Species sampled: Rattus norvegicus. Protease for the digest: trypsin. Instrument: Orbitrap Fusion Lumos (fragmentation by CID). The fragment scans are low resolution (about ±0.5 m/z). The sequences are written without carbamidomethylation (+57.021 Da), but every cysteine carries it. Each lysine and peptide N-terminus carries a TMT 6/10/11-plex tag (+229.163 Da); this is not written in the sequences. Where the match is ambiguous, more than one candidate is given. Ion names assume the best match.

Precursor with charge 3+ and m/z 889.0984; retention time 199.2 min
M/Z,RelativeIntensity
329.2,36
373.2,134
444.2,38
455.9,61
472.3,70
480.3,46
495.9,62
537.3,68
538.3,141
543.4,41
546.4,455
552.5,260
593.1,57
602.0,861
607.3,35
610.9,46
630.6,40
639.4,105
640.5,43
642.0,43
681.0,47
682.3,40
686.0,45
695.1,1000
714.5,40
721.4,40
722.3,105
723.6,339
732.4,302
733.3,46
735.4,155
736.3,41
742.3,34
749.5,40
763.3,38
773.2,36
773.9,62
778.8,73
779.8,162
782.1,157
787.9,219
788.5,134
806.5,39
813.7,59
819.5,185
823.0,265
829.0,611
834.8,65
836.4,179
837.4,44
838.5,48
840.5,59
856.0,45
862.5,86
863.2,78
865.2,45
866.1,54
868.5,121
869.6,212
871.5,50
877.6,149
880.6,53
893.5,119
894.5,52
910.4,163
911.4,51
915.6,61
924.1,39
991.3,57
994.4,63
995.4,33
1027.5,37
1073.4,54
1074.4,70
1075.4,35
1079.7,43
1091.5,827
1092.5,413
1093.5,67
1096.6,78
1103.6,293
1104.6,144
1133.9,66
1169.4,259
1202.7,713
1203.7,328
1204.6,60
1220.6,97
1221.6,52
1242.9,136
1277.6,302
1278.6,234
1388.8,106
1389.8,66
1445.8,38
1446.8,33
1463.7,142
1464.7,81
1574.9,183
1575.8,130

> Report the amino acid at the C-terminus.
Tyrosine, i.e. Y.

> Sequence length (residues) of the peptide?
Peptide length = 22 residues.

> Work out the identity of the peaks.
537.3 = y4, 722.3 = y6 +GQ, 994.4 = y9 +GTN, 1091.5 = y10 +P, 546.4 = y10²⁺, 1220.6 = y11 +E, 610.9 = y11²⁺, 1277.6 = y12 +G, 639.4 = y12²⁺, 1463.7 = y13 +W, 732.4 = y13²⁺, 782.1 = y14²⁺ +V, 838.5 = y15²⁺ +I, 444.2 = b2 +VD, 607.3 = b3 +Y, 735.4 = b4 +Q, 893.5 = b6 +TG, 1103.6 = b8 +PI, 552.5 = b8²⁺, 1202.7 = b9 +V, 1388.8 = b10 +W, 695.1 = b10²⁺, 1445.8 = b11 +G, 723.6 = b11²⁺, 1574.9 = b12 +E, 787.9 = b12²⁺, 1242.9 = b21²⁺, 602.0 = b9²⁺ or y11-H2O²⁺, 1169.4 = b20²⁺ or y21²⁺, 736.3 = b4 iso1, 894.5 = b6 iso1, 995.4 = y9 iso1, 1092.5 = y10 iso1, 1104.6 = b8 iso1, 1203.7 = b9 iso1, 1221.6 = y11 iso1, 1278.6 = y12 iso1, 1389.8 = b10 iso1, 1446.8 = b11 iso1, 1464.7 = y13 iso1, 1575.8 = b12 iso1

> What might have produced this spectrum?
{"VDYQTGPIVWGEPGTNGQHAFY": "very strong"}

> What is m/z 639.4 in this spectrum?
For m/z 639.4, the assignment is y12²⁺: the last 12 residues (GEPGTNGQHAFY), charge 2+.

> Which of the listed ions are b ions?
b2, b3, b4, b6, b8, b9, b10, b11, b12 and b21.

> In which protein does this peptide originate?
Glucose-6-phosphate isomerase (Gpi, Q6P6V0), residues 371 to 392.